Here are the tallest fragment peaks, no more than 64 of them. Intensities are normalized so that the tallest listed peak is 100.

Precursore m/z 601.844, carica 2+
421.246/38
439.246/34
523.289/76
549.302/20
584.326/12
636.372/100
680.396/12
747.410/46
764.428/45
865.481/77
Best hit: (pyro)-QLLTQLGATFK
Assignment confidence: 0.90
Other candidates: none
Modified residues: cyclisation to pyroglutamate on the N-terminus | Calculated mass: 1201.6707 Da | Intensity explained: 97% | Backbone bonds with an ion: 4 of 10 | Precursor neutral mass: 1201.673 Da | Order not fixed by the main ion series: Q1-L3, G7-K11
Peak identities: [(421.246, "b4-H2O"), (439.246, "b4"), (523.289, "y5"), (549.302, "b5-H2O"), (636.372, "y6"), (680.396, "b6"), (747.410, "y7-NH3"), (764.428, "y7"), (865.481, "y8")]

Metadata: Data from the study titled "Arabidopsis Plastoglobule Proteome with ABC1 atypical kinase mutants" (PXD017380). The sample comes from Arabidopsis thaliana. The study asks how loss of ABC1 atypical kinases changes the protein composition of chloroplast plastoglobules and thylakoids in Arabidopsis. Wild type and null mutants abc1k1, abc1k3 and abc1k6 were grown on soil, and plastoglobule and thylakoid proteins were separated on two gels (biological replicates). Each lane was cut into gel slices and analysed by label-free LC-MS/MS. Recorded for this sample: strain: Col-0; time: 2.5 weeks growth; medium: soil, 16 hour photoperiod. Digest: trypsin. The measurements were made on Q Exactive.